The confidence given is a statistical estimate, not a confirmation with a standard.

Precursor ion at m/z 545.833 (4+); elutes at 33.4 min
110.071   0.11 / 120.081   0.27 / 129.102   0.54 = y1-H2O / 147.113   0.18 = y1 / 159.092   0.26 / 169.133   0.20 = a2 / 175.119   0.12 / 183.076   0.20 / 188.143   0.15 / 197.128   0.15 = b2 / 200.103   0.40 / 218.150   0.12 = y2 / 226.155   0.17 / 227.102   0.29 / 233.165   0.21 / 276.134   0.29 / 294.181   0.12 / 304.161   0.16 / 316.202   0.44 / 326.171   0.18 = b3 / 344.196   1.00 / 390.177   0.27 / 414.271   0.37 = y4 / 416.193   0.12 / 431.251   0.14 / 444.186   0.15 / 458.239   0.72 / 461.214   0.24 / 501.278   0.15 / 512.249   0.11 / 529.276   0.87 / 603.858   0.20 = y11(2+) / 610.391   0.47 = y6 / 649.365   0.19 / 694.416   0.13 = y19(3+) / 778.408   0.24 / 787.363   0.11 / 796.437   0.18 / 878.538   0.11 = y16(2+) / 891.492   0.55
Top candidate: VPEVPKKPVPEEKIPVPVAK (prob. 90%)
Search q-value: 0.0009
From protein: Titin (TTN, Q8WZ42)
Location: 10271-10290
Protein's organism: Homo sapiens
Order taken from the database: P5-V9, P10-I14, P15-V16, P17-V18

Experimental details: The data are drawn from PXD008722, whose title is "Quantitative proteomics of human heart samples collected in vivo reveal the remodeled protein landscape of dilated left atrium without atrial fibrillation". Taxonomy: Homo sapiens. Proteins were proteolysed with trypsin. Instrument: Q Exactive, HCD.